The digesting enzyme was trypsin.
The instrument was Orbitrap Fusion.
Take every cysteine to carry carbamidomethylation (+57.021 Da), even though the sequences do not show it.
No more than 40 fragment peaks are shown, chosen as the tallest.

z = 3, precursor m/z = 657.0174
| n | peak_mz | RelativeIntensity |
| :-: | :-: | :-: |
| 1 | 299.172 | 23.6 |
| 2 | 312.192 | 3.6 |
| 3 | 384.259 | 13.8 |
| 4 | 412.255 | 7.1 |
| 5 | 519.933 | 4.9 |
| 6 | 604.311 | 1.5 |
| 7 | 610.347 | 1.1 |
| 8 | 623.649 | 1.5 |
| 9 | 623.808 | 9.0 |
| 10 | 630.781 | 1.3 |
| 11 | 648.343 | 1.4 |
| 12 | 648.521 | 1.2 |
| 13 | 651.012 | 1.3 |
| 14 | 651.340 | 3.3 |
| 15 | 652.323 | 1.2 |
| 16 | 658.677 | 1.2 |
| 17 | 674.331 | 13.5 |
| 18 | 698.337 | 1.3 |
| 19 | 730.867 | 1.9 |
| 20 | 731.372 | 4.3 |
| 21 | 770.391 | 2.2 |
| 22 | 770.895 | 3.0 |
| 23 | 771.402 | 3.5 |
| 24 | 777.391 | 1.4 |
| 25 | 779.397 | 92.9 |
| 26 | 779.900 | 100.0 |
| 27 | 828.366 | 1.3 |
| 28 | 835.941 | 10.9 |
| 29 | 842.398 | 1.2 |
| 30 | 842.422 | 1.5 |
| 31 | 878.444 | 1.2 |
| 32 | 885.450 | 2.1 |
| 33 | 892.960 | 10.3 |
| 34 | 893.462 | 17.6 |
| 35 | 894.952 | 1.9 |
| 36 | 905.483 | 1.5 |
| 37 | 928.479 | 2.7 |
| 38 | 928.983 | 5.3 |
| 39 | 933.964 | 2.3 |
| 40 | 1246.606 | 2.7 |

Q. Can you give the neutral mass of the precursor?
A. First m/z − 1.00728, then × 3: 1968.030 Da.

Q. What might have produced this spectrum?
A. LANIPLTPEDKEMQLTR
Conf.: near certain, 99%

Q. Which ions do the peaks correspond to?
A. b3+ = 299.17, int. PLT = 312.19, a4+ = 384.26, b4+ = 412.26, y10++ = 623.81, y5+ = 648.34, precursor-H2O+++ = 651.01, precursor-NH3+++ = 651.34, y11++ = 674.33, y12++ = 730.87, y13-H2O++ = 770.39, y13-NH3++ = 770.90, y13-NH3++ 13C = 771.40, y6+ = 777.39, y13++ = 779.40, y13++ 13C = 779.90, y14++ = 835.94, y15++ = 892.96, y15++ 13C = 893.46, y7+ = 905.48, y16++ = 928.48, y16++ 13C = 928.98, y10+ = 1246.61

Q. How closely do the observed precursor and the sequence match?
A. Error in ppm: -2.4 (calculated m/z 657.0189).